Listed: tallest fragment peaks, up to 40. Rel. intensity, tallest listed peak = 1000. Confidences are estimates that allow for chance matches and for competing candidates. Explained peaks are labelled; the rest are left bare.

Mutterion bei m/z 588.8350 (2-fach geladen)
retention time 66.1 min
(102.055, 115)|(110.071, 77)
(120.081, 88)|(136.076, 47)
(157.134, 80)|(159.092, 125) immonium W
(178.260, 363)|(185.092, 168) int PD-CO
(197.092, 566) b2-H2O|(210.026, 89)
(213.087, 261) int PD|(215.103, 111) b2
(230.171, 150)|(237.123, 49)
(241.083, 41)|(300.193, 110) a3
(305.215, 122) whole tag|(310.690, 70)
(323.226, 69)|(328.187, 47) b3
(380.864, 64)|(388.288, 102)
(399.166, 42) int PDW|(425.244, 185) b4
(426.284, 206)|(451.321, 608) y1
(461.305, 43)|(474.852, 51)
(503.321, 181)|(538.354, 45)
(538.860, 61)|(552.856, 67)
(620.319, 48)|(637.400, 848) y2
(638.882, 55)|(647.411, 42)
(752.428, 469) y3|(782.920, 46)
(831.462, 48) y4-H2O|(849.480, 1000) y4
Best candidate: [+42.0106]-TAIPDWK[+304.2071] (confidence 99%)
Calculated mass: 1175.6511 Da | Taxon: Mus musculus | Measured neutral mass: 1175.655 Da | Order not fixed by the main ion series: T1-A2

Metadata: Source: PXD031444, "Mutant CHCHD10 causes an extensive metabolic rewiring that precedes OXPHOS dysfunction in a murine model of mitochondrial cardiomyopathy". The origin of the sample is Mus musculus. Experimental condition: material: heart. The enzyme used for digestion was trypsin. Recorded with HCD fragmentation (instrument: Orbitrap Fusion Lumos).